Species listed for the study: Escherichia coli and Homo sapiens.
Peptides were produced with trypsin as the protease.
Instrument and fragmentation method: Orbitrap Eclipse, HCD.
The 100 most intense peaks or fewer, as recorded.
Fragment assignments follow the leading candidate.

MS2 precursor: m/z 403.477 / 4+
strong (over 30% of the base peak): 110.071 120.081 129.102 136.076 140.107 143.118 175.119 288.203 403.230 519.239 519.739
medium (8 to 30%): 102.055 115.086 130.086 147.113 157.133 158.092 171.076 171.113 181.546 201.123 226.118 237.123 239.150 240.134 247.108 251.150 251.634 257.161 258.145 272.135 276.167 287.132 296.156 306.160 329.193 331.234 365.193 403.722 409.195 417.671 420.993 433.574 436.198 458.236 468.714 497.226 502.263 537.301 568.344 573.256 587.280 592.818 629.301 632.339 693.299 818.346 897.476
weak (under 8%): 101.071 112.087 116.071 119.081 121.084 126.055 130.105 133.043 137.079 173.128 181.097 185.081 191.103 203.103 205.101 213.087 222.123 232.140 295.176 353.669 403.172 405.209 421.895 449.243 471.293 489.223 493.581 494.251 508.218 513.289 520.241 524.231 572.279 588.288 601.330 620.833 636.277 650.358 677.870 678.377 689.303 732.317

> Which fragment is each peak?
{"175.119": "y1 +R", "365.193": "y6^2", "620.833": "y11^2", "171.113": "b2 +LG", "258.145": "b3 +S", "158.092": "y1-NH3", "240.134": "b3-H2O", "143.118": "a2", "101.071": "imm(Q)", "110.071": "imm(H)", "112.087": "imm(R-NH3)", "120.081": "imm(F)", "121.084": "imm(F) M+1"}

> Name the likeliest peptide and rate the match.
LGSIMAPLVQAAFHR, probability 0.98

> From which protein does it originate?
A disintegrin and metalloproteinase with thrombospondin motifs 2 (ADAMTS2, O95450, Homo sapiens), residues 431 to 445.

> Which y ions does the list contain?
y1, y6 and y11.

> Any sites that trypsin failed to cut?
No missed cleavages.